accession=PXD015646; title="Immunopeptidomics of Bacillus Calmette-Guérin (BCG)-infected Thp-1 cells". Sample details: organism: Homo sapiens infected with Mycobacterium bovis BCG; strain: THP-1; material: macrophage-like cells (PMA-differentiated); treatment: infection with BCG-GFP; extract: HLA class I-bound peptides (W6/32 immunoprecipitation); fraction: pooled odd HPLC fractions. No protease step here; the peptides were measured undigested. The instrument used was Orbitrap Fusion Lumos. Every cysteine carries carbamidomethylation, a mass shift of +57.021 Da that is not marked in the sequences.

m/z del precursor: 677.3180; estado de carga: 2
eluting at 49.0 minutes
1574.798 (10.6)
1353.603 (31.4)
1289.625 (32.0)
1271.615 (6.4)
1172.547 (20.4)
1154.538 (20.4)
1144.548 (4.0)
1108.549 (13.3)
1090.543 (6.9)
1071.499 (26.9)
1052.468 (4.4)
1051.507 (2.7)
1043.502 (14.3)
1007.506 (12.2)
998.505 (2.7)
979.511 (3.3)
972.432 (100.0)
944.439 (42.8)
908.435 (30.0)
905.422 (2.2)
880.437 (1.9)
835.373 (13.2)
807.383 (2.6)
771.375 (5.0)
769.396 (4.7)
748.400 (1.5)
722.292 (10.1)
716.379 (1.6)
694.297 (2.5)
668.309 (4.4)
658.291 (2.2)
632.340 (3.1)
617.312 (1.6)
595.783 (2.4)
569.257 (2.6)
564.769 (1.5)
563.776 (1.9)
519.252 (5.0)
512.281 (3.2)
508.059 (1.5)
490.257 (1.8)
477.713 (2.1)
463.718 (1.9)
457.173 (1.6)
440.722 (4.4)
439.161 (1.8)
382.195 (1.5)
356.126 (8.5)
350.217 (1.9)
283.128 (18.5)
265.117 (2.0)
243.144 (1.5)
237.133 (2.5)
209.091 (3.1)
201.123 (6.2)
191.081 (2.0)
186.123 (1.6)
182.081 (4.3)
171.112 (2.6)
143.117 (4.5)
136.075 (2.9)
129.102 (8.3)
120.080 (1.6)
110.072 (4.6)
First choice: (pyro)-QPM(ox)TQHLHVTY
Probability: 99%
Modifications: cyclisation to pyroglutamate on the N-terminus and oxidation on M3 | Intensity explained: 74% | Cleavages seen: 9 of 10 | Measured neutral mass: 1352.621 Da
Peaks accounted for: 110.072 [imm(H)]; 136.075 [imm(Y)]; 182.081 [y1+]; 191.081 [b2-H2O+]; 201.123 [int. VT]; 209.091 [b2+]; 237.133 [int. HV]; 265.117 [y2-H2O+]; 283.128 [y2+]; 350.217 [int. LHV]; 356.126 [b3+]; 382.195 [y3+]; 439.161 [b4-H2O+]; 440.722 [y7-NH3++]; 457.173 [b4+]; 477.713 [b8-H2O++]; 519.252 [y4+]; 632.340 [y5+]; 658.291 [b6-CH4SO+]; 668.309 [prec-H2O++]; 694.297 [a6+]; 722.292 [b6+]; 769.396 [y6+]; 771.375 [b7-CH4SO+]; 807.383 [a7+]; 835.373 [b7+]; 908.435 [b8-CH4SO+]; 944.439 [a8+]; 972.432 [b8+]; 998.505 [y8+]; 1007.506 [b9-CH4SO+]; 1043.502 [a9+]; 1071.499 [b9+]; 1108.549 [b10-CH4SO+]; 1144.548 [a10+]; 1154.538 [b10-H2O+]; 1172.547 [b10+]